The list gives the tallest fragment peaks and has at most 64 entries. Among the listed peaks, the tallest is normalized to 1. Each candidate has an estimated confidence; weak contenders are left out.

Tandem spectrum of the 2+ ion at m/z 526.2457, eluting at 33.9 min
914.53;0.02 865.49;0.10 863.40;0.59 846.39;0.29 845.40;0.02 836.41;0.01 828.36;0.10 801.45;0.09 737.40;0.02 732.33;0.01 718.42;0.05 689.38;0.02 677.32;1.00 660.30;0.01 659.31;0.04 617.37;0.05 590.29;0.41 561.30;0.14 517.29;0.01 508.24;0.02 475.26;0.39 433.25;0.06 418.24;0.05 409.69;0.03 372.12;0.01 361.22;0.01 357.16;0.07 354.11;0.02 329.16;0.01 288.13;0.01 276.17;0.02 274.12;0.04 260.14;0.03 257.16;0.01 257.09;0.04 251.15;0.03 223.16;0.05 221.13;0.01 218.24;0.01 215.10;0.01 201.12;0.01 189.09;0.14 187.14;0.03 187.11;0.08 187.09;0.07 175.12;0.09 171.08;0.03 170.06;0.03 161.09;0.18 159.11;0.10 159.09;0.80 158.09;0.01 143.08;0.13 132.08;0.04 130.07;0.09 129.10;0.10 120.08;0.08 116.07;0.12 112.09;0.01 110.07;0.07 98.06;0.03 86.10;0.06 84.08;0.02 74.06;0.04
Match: STWSDGGSVR 99%
Modified residues: none | Precursor mass error: +3.6 ppm | Share of listed intensity explained: 66% | Cleavages seen: 7 of 9 | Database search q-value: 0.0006 | Species: Homo sapiens | Observed mass: 1050.477 Da | Stretches of unproven order: S1-T2, S8-V9
Annotated peaks: imm T = 74.06 | imm R-NH3 = 112.09 | y1-NH3 = 158.09 | imm W = 159.09 | int SV-CO = 159.11 | a2 = 161.09 | b2-H2O = 171.08 | y1 = 175.12 | int SV = 187.11 | b2 = 189.09 | y2-NH3 = 257.16 | int TW-CO = 260.14 | int WS = 274.12 | int TW = 288.13 | b3-H2O = 357.16 | y3 = 361.22 | y4 = 418.24 | y5 = 475.26 | y6 = 590.29 | y7-H2O = 659.31 | y7-NH3 = 660.30 | y7 = 677.32 | y8-H2O = 845.40 | y8 = 863.40

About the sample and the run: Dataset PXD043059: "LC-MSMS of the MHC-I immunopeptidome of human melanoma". Taxonomy: Homo sapiens. Experimental condition: extract: MHC class I immunoprecipitated peptides. Digestion: none; peptides measured without protease treatment. The instrument in this experiment was orbitrap.